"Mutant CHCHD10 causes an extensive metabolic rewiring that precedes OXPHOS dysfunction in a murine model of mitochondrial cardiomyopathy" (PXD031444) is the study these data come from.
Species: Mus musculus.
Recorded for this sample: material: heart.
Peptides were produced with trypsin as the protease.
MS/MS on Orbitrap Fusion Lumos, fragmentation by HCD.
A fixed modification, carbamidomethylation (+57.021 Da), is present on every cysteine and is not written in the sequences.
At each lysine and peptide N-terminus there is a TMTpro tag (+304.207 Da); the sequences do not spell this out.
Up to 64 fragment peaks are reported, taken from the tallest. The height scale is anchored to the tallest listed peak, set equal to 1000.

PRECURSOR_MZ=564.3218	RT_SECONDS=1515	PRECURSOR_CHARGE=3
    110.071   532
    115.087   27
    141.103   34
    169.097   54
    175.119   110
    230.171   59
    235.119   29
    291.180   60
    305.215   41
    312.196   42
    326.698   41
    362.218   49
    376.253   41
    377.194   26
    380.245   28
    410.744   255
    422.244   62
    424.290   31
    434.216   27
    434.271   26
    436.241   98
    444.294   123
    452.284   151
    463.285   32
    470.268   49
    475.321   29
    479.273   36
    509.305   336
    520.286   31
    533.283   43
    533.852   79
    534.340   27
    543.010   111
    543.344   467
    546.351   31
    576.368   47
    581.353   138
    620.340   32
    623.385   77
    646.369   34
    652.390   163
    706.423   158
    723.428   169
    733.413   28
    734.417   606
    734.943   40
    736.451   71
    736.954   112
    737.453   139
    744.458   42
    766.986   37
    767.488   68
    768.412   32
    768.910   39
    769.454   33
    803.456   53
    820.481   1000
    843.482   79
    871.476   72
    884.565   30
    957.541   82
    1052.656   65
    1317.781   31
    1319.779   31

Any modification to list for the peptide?
Negative.

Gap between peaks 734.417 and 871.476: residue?
The residue mass of histidine (H) is 137.059, which matches the gap of 137.059.

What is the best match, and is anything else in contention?
FGPQHPAAHGVLR (confident, 99%)

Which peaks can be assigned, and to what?
110.071 -> H immonium, 141.103 -> int PA-CO, 169.097 -> int PA, 175.119 -> y_1, 235.119 -> int HP, 291.180 -> y_5 2+, 305.215 -> intact tag, 326.698 -> y_6 2+, 362.218 -> y_7 2+, 377.194 -> int HPAA, 410.744 -> y_8 2+, 424.290 -> a_1, 434.216 -> int QHPA, 436.241 -> b_5 2+, 444.294 -> y_4, 452.284 -> b_1, 479.273 -> y_9 2+, 509.305 -> b_2, 520.286 -> b_7 2+, 533.283 -> int PAAHGV, 581.353 -> y_5, 620.340 -> y_12 2+, 652.390 -> y_6, 706.423 -> a_4, 723.428 -> y_7, 734.417 -> b_4, 803.456 -> y_8-NH3, 820.481 -> y_8, 843.482 -> a_5, 871.476 -> b_5, 957.541 -> y_9

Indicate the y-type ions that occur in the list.
y1, y4, y5, y6, y7, y8, y9 and y12.